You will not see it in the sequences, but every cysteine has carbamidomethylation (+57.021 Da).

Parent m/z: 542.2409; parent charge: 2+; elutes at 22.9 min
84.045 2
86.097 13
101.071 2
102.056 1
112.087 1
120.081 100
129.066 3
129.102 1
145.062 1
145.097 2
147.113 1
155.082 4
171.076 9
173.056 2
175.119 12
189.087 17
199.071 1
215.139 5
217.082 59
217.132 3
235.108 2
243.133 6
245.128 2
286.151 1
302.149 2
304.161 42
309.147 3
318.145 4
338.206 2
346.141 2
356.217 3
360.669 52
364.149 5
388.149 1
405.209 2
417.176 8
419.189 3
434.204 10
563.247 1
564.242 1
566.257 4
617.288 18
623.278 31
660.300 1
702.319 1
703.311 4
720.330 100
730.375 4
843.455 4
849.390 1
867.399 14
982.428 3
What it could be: {"TDFPGFDER": 0.99}
PTMs: none; Elemental formula: C48H66N12O17; Protein match: Annexin A5 (ANXA5, P08758); Position in protein: 10-18; Taxon: Homo sapiens; Observed mass: 1082.467 Da; Stretches of unproven order: none
Matched peaks: 175.119 -> y1 | 304.161 -> y2 | 419.189 -> y3 | 566.257 -> y4 | 623.278 -> y5 | 720.330 -> y6 | 360.669 -> y6²⁺ | 867.399 -> y7 | 434.204 -> y7²⁺ | 982.428 -> y8 | 217.082 -> b2 | 364.149 -> b3 | 286.151 -> y2-H2O | 702.319 -> y6-H2O | 703.311 -> y6-NH3 | 849.390 -> y7-H2O | 199.071 -> b2-H2O | 346.141 -> b3-H2O | 189.087 -> a2 | 155.082 -> int(PG) | 217.132 -> int(FP-CO) | 245.128 -> int(FP) | 302.149 -> int(FPG) | 417.176 -> int(DFPG) | 84.045 -> Imm-E-H2O | 102.056 -> Imm-E | 112.087 -> Imm-R-NH3 | 120.081 -> Imm-F

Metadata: The sample is from Homo sapiens. MS2 fragmentation method: HCD.